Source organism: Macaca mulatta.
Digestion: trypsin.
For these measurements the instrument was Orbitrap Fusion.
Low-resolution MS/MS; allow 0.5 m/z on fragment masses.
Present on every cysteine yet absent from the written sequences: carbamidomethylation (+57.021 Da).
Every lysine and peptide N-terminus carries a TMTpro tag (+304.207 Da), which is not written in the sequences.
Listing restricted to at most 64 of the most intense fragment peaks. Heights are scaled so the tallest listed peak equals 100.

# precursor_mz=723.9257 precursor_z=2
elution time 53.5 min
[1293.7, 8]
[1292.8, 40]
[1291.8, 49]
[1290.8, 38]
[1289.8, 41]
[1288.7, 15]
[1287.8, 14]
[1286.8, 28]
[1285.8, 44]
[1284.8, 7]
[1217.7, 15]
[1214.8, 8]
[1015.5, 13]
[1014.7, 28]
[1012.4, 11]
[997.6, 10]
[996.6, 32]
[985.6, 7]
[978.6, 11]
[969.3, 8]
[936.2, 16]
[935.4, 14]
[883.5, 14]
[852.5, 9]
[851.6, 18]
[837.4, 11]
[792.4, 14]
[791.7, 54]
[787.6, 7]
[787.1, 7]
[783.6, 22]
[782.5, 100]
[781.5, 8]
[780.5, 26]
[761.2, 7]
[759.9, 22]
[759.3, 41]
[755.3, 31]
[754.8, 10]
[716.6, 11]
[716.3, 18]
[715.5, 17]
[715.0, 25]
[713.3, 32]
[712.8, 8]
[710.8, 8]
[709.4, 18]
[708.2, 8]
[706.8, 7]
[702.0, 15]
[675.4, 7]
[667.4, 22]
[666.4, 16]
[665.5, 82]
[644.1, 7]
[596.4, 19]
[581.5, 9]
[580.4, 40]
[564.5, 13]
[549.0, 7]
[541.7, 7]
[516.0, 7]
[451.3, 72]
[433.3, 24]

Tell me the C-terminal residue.
K, that is, lysine.

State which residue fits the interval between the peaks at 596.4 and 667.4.
The step is 71.0; alanine (A) has residue mass 71.0 and matches it.

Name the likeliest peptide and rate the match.
1. QYADTIK (0.99)

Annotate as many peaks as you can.
433.3 b1
451.3 y1
564.5 y2
596.4 b2
665.5 y3
666.4 y3 M+1
667.4 b3
715.0 parent-H2O^2
780.5 y4
781.5 y4 M+1
782.5 b4
783.6 b4 M+1
851.6 y5
852.5 y5 M+1
883.5 b5
978.6 b6-H2O
996.6 b6
1014.7 y6
1015.5 y6 M+1